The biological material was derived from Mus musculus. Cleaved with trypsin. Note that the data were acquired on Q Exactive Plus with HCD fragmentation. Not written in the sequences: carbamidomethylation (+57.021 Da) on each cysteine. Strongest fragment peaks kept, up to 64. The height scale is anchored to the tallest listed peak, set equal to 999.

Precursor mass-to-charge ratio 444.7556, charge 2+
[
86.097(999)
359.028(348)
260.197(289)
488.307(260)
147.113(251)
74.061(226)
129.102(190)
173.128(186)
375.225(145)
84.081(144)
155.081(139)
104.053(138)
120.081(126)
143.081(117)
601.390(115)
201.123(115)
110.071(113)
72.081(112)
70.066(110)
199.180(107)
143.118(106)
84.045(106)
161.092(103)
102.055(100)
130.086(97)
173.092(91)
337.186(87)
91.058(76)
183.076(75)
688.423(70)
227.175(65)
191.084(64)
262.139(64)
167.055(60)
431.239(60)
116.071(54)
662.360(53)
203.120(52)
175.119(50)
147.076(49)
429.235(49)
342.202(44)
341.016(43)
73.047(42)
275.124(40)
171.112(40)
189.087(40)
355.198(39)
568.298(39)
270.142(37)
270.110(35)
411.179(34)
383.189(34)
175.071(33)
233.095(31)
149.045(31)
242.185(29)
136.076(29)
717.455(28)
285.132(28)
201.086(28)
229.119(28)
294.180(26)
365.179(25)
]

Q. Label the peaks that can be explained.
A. 84.045 (immonium E-H2O); 84.081 (immonium K-NH3); 86.097 (immonium L/I); 102.055 (a1+); 129.102 (y1-H2O+); 130.086 (y1-NH3+); 147.113 (y1+); 173.092 (a2+); 183.076 (b2-H2O+); 201.086 (b2+); 242.185 (y2-H2O+); 260.197 (y2+); 270.110 (b3-H2O+); 342.202 (int LLD); 375.225 (y3+); 383.189 (b4-H2O+); 429.235 (int SLLD); 488.307 (y4+); 601.390 (y5+); 688.423 (y6+)

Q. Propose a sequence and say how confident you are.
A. EASLLDIK
Est. probability: 0.99
Close rivals: none

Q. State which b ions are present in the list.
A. b2.

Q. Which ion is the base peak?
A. m/z: 86.097 | Ion: immonium L/I | Description: the immonium ion of leucine or isoleucine